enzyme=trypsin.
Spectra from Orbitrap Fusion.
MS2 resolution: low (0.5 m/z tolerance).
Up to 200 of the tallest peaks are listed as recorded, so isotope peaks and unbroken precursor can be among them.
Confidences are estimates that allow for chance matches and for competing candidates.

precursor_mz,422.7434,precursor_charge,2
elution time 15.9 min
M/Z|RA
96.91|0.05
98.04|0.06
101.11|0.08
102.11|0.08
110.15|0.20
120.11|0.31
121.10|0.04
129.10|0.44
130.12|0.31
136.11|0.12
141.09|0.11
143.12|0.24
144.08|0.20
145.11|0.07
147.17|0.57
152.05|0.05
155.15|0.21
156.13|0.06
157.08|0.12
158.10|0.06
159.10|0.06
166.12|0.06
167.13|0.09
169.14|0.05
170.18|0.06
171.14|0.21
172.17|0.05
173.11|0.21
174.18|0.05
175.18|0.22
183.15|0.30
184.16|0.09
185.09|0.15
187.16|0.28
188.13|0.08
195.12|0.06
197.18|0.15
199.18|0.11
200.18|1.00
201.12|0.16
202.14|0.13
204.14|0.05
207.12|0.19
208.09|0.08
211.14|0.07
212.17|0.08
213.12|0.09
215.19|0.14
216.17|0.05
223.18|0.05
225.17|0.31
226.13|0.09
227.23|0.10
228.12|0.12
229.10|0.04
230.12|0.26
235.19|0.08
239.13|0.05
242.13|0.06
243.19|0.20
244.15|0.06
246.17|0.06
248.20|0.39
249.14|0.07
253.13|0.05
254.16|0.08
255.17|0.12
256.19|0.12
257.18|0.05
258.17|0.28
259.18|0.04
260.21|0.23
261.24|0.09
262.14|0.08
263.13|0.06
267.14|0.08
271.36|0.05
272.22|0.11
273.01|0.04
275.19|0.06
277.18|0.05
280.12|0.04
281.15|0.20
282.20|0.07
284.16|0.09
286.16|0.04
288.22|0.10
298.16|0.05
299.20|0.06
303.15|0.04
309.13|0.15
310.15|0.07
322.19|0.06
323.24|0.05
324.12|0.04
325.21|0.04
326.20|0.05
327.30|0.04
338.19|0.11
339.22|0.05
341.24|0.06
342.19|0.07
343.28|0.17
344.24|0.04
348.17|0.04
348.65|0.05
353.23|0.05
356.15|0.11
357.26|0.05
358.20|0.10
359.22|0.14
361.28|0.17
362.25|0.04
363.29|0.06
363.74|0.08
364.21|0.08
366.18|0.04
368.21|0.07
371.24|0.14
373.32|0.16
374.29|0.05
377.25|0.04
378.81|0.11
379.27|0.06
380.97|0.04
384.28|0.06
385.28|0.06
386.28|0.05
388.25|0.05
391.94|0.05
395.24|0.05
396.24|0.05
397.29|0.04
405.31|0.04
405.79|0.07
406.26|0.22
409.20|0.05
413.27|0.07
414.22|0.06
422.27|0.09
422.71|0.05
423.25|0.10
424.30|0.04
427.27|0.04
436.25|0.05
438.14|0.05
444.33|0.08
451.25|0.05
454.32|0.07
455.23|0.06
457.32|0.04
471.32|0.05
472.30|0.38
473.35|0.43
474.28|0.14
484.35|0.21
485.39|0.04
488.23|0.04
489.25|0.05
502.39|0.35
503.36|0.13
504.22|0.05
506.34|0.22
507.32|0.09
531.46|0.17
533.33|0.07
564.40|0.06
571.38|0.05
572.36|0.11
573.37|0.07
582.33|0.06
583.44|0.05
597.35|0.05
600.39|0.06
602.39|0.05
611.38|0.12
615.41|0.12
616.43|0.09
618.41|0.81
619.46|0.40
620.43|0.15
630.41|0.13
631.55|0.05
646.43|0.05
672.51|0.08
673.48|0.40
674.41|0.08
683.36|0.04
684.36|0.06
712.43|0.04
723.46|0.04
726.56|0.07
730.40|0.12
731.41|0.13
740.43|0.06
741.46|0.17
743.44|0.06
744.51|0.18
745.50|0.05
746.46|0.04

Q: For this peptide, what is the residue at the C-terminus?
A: Lysine [K].

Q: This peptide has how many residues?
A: 7 amino acid residues.

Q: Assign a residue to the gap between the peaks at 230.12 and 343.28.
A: The separation is 113.16, consistent with leucine or isoleucine (L/I) at residue mass 113.08.

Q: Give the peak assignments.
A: 147.17 y1, 260.21 y2, 373.32 y3, 502.39 y4, 615.41 y5, 730.40 y6, 230.12 b2, 343.28 b3, 472.30 b4, 129.10 y1-H2O, 484.35 y4-H2O, 212.17 b2-H2O, 213.12 b2-NH3, 325.21 b3-H2O, 326.20 b3-NH3, 374.29 y3 M+1, 503.36 y4 M+1

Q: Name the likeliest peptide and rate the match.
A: NDIEIIK
Posterior probability: 0.99
Other contenders: -

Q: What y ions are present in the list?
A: y1, y2, y3, y4, y5 and y6.

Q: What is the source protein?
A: Uncharacterized protein (Nmar_0752, A9A4F9), residues 124 to 130.

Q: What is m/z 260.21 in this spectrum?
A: At m/z 260.21: y2, corresponding to the last 2 residues (IK), charge 1+.